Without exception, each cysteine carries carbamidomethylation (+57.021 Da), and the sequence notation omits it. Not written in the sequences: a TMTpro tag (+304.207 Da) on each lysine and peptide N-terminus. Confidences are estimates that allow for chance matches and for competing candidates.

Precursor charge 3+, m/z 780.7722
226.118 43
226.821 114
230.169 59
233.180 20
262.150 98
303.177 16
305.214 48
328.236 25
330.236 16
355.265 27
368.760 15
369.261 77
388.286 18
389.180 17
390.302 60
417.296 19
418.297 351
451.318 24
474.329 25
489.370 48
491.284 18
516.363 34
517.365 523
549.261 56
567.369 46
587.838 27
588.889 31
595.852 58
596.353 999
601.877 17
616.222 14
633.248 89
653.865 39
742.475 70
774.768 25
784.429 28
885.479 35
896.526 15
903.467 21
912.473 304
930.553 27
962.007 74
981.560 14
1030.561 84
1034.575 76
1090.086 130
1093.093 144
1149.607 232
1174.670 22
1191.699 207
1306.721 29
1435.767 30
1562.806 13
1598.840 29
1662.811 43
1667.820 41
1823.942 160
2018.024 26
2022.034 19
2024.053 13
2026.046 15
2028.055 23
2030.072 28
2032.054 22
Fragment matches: 262.150 (y2), 549.261 (y5), 981.560 (y6), 491.284 (y6++), 1191.699 (y8), 596.353 (y8++), 1306.721 (y9), 653.865 (y9++), 1435.767 (y10), 1598.840 (y11), 1823.942 (y13), 912.473 (y13++), 962.007 (y14++), 418.297 (b1), 517.365 (b2), 742.475 (b4), 1034.575 (b6), 1149.607 (b7), 896.526 (b10++), 1174.670 (y8-NH3), 587.838 (y8-NH3++), 903.467 (y13-H2O++), 390.302 (a1), 489.370 (a2), 774.768 (prec-H2O+++), 226.118 (internal PQ), 389.180 (internal PQY), 633.248 (internal PQYED), 930.553 (internal PLKGTE), 305.214 (whole tag)
Best hit: LVPQYEDPLKGTESR [firm, 99%]
Calculated mass: 2339.2982 Da
Precursor mass error: -1.5 ppm
Explained intensity: 74%
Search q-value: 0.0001
Species: Bdellovibrio bacteriovorus
Order taken from the database: P3-Q4, P8-L9, G11-E13, S14-R15

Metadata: Species sampled: Bdellovibrio bacteriovorus HD100. The study measures the proteome of the predatory bacterium Bdellovibrio bacteriovorus HD100 across its whole predatory life cycle on Escherichia coli K-12 MG1655 prey, sampling from 15 min to 7 h after mixing, plus attack-phase predator and prey-only controls. Each biological replicate (five in total) was TMTpro 18-plex labelled with a pooled reference, then fractionated at high pH before LC-MS/MS. The sample: strain: HD100 and K-12 MG1655; material: cell pellet; genotype: wild type; medium: Ca/HEPES buffer. Protein cleavage by trypsin. Acquisition was done on Orbitrap Fusion Lumos.